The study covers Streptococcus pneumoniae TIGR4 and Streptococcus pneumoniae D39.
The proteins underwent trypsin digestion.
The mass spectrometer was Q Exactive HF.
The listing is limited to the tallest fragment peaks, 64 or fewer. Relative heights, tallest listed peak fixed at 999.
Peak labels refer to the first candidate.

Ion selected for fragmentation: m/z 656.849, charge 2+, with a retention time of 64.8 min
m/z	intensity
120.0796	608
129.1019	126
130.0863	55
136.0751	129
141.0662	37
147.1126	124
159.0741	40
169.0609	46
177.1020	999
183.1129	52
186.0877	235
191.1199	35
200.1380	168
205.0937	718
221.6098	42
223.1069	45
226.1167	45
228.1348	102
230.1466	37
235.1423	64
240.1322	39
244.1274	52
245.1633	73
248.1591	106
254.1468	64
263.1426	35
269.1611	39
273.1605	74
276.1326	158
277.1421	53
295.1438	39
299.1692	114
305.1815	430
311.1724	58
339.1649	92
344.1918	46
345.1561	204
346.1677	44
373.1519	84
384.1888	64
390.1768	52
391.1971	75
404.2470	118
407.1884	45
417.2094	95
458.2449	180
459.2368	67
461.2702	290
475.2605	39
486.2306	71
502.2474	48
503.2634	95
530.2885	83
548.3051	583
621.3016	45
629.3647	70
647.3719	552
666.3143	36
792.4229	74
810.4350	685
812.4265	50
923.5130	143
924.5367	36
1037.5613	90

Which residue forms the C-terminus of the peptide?
Lysine [K].

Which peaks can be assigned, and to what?
120.08: immonium F
129.10: y1-H2O+
130.09: y1-NH3+
136.08: immonium Y
147.11: y1+
177.10: a2+
186.09: int AN
200.14: int NL-CO
205.09: b2+
226.12: int VSG-H2O
228.13: int NL
230.15: y2-H2O+
244.13: int VSG
248.16: y2+
276.13: b3+
299.17: int ANL
305.18: y3+
373.15: b4-NH3+
390.18: b4+
391.20: int NLY
404.25: y4+
461.27: y5+
486.23: b5-NH3+
503.26: b5+
530.29: y6-H2O+
548.31: y6+
629.36: y7-H2O+
647.37: y7+
666.31: b6+
792.42: y8-H2O+
810.44: y8+
923.51: y9+
1037.56: y10+

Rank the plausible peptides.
{"GFANLYVSGVGTK": "99%"}